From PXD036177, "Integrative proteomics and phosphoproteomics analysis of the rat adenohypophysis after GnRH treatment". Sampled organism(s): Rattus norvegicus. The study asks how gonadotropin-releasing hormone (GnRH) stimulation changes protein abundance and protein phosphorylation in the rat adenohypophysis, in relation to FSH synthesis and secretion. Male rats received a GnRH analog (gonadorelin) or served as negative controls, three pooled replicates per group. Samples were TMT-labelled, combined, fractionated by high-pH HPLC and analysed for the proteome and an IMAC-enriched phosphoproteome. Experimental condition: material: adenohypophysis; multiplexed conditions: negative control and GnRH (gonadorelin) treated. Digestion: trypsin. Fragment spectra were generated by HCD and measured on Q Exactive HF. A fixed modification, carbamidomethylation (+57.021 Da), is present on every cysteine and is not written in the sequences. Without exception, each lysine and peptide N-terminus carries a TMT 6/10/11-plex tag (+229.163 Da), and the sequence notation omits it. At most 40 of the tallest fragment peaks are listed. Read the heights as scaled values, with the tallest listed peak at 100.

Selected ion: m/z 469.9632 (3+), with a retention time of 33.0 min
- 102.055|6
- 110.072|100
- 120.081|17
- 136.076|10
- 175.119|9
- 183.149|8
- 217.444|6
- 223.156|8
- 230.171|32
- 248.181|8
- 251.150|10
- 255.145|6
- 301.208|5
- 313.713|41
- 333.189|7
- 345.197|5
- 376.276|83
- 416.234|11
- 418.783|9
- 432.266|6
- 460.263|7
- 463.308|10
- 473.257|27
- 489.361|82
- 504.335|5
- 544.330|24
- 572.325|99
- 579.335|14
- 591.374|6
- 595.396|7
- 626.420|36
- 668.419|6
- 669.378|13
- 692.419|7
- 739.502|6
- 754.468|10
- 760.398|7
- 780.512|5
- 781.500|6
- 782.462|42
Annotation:
- y1, 376.28
- y2, 489.36
- y3, 626.42
- y3^2+, 313.71
- y4, 739.50
- y5^2+, 418.78
- b1, 301.21
- b2, 416.23
- b3, 473.26
- b4, 572.33
- b5, 669.38
- b6, 782.46
- b7^2+, 460.26
- a4, 544.33
- a6, 754.47
- IH-CO internal, 223.16
- IH internal, 251.15
- imm(H), 110.07
- cleaved tag, 230.17
Peptide call: ADGVPIHLK
Chance of being right: 0.99
Alternatives: nothing close
Mods: only the fixed ones; Elemental formula: C59[13C]8H112N14[15N]2O16; Calculated monoisotopic mass: 1406.8651 Da; Error: +1.9 ppm; Matched intensity: 80%; Backbone bonds with an ion: 8 of 8; Observed mass: 1406.868 Da; Residues the ladder does not order: none